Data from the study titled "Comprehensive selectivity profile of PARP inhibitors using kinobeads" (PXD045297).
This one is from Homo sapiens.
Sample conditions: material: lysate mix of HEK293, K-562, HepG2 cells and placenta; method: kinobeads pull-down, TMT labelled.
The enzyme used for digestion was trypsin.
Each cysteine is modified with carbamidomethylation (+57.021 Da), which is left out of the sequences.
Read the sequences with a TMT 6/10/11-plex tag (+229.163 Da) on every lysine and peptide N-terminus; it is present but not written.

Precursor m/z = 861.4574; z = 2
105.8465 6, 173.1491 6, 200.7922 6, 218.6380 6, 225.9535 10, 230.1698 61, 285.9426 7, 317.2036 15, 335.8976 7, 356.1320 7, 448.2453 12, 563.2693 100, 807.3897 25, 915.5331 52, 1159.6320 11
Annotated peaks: {"230.1698": "tag ion", "317.2036": "b1", "448.2453": "b2", "563.2693": "b3", "807.3897": "b5", "915.5331": "y5", "1159.6320": "y7"}
Rank 1: SMDPFPWQQK 0.90
PTMs: only the fixed ones | Molecular formula: C74[13C]8H122N16[15N]2O20S | Calculated monoisotopic mass: 1720.9013 Da | Precursor error: -0.6 ppm | Share of listed intensity explained: 83% | Cleavages seen: 4 of 9 | Species: Homo sapiens | Precursor neutral mass: 1720.900 Da | Residues the ladder does not order: P4-F5, P6-K10